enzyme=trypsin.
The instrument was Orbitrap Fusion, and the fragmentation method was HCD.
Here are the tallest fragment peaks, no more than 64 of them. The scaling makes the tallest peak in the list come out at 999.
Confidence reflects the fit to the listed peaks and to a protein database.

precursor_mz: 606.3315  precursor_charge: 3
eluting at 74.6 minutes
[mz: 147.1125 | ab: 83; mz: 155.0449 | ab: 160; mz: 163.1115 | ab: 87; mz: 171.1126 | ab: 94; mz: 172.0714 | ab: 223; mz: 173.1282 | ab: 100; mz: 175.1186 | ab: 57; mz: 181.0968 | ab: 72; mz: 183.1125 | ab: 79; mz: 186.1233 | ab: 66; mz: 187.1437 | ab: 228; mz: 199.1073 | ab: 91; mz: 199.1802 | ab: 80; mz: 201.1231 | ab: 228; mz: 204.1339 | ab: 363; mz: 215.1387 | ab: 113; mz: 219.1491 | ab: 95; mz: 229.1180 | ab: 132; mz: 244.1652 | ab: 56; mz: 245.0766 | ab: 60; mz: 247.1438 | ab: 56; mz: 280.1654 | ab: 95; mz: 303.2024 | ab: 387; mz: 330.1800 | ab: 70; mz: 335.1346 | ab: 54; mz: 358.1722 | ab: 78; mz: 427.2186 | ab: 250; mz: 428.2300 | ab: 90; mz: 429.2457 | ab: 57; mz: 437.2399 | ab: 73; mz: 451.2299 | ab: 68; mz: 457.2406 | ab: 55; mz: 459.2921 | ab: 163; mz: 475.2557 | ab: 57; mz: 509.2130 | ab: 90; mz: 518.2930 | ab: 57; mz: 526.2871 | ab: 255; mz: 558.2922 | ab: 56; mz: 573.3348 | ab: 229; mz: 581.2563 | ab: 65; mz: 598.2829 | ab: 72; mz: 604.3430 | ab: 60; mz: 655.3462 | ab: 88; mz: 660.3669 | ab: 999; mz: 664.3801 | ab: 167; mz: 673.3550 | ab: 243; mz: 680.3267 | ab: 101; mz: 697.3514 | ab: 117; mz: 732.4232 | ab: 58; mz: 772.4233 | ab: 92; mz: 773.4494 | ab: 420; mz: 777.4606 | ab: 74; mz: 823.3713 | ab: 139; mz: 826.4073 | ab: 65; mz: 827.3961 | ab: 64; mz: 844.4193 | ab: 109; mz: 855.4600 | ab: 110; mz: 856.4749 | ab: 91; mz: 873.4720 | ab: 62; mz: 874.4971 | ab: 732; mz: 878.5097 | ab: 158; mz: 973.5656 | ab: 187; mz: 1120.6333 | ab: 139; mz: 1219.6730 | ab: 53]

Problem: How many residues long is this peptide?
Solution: The peptide has 18 residues.

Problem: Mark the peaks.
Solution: 147.11 (y1); 155.04 (b2-NH3); 171.11 (int(PT-CO)); 172.07 (b2); 173.13 (int(TV-CO)); 181.10 (int(PT-H2O)); 183.11 (int(TV-H2O)); 186.12 (y2-H2O); 187.14 (int(TL-CO)); 199.11 (int(PT)); 201.12 (int(TV)); 204.13 (y2); 215.14 (int(TL)); 219.15 (int(VF-CO)); 229.12 (int(VE)); 247.14 (int(VF)); 303.20 (y3); 358.17 (int(SNGV)); 427.22 (int(PTVE)); 451.23 (b5-H2O); 459.29 (y5); 475.26 (int(VEVF)); 526.29 (int(PTVEV)); 573.33 (y6); 581.26 (b6-NH3); 598.28 (b6); 660.37 (y7); 673.36 (int(PTVEVF)); 680.33 (b7-NH3); 697.35 (b7); 773.45 (y8); 826.41 (b8-H2O); 827.40 (b8-NH3); 844.42 (b8); 874.50 (y9); 973.57 (y10); 1120.63 (y11)

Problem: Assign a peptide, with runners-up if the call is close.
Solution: GNPTVEVFVTLSNGVVGK
Probability: 99%
Could also be: nothing close